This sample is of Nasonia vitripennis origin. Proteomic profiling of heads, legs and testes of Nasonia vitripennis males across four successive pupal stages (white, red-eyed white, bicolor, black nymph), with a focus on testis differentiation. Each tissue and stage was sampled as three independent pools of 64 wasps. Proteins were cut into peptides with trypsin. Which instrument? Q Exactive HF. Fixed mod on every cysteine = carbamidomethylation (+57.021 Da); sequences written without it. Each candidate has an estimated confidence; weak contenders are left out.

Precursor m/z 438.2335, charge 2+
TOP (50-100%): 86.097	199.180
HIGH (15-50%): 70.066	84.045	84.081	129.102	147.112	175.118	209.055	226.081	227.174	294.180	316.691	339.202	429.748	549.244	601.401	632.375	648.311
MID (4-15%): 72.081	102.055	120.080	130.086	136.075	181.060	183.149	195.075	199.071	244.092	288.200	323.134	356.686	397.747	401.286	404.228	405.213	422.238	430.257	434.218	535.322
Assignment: ENPLQFK
Posterior probability: 99%
Modifications: none | Theoretical neutral mass: 874.4549 Da | Error: -2.8 ppm | Cleavages seen: 5 of 6 | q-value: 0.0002
Labelled peaks:
  70.07 imm. P
  84.05 imm. E-H2O
  84.08 imm. K-NH3
  86.10 imm. L/I
  102.06 a1
  120.08 imm. F
  129.10 y1-H2O
  130.09 y1-NH3
  147.11 y1
  226.08 b2-H2O
  244.09 b2
  294.18 y2
  316.69 y5++
  323.13 b3-H2O
  339.20 internal-PLQ
  404.23 y3-H2O
  405.21 y3-NH3
  422.24 y3
  535.32 y4
  632.38 y5